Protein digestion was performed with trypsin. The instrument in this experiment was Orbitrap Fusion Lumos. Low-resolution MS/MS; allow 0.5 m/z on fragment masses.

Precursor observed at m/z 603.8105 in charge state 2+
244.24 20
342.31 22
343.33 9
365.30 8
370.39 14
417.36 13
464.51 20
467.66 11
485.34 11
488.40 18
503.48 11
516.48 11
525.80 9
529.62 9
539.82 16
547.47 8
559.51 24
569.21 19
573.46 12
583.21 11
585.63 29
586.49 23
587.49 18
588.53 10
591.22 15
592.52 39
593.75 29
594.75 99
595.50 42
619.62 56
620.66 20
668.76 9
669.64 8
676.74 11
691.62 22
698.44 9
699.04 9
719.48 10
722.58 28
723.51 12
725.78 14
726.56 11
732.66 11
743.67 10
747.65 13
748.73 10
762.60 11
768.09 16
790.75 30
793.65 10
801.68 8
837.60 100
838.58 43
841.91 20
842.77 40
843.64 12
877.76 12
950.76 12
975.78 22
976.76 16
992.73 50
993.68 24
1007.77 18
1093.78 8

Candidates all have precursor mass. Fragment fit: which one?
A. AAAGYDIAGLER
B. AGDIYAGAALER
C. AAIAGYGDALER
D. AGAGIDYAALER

Answer: D
For the b and y ions, the match counts are 3 for A, 8 for B, 5 for C and 12 for D.

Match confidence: high, 99%
Assignments: 837.60 y7; 594.75 prec-H2O++; 838.58 y7 isotope; 722.58 y6; 559.51 y5; 342.31 a5; 488.40 y4; 1007.77 y9; 370.39 b5; 417.36 y3; 950.76 y8; 723.51 y6 isotope; 485.34 b6; 719.48 b8